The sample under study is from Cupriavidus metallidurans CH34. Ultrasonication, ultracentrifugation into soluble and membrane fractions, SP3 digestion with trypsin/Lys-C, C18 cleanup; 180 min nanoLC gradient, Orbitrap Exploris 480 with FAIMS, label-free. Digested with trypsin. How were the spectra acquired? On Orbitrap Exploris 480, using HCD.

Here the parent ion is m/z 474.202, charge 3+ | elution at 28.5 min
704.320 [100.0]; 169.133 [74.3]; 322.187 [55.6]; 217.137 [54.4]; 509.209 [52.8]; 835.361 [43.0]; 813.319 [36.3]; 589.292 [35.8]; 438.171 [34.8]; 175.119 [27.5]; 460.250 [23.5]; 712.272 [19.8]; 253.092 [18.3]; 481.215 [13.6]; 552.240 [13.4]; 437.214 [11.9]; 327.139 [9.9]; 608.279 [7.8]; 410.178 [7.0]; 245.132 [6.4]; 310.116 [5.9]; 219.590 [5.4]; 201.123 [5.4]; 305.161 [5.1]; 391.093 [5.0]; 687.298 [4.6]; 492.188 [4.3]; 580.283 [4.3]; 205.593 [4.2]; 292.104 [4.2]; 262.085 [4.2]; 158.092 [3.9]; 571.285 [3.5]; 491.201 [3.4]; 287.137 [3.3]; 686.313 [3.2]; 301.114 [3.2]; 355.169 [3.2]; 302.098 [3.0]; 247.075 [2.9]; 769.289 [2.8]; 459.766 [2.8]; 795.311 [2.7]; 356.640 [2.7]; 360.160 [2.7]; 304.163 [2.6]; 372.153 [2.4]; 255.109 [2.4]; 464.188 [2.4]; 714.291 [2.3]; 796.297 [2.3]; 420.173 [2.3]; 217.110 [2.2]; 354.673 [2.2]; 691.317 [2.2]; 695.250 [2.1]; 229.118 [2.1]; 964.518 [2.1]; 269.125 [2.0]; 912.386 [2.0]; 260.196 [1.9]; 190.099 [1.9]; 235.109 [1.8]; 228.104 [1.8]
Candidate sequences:
1. HDGQAVTC[Carbamidomethyl]DDFR (99%)
PTMs: carbamidomethylation on C8
Molecular formula: C57H85N19O22S
Monoisotopic mass: 1419.5837 Da
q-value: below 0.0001
Species: Cupriavidus metallidurans
Precursor neutral mass: 1419.584 Da
Order not shown by the fragments: H1-D2
Ions assigned: 158.092 [y1-NH3+]; 175.119 [y1+]; 201.123 [VT internal]; 219.590 [b4++]; 253.092 [b2+]; 255.109 [b5++]; 262.085 [TC[Carbamidomethyl] internal]; 292.104 [b3-H2O+]; 301.114 [DGQ internal]; 305.161 [y2-NH3+]; 310.116 [b3+]; 322.187 [y2+]; 355.169 [b7++]; 356.640 [y5++]; 372.153 [DGQA internal]; 391.093 [C[Carbamidomethyl]DD internal]; 410.178 [a4+]; 437.214 [y3+]; 438.171 [b4+]; 481.215 [a5+]; 491.201 [b5-H2O+]; 492.188 [b5-NH3+]; 509.209 [b5+]; 552.240 [y4+]; 580.283 [a6+]; 608.279 [b6+]; 691.317 [b7-H2O+]; 695.250 [y5-NH3+]; 712.272 [y5+]; 795.311 [y6-H2O+]; 796.297 [y6-NH3+]; 813.319 [y6+]; 912.386 [y7+]
Further peaks fit a co-eluting peptide: LMDEGVER [z=2] - 245.132 [b2+]; 304.163 [y2+]; 360.160 [b3+]; 460.250 [y4+]; 589.292 [y5+]; 704.320 [y6+]; 835.361 [y7+]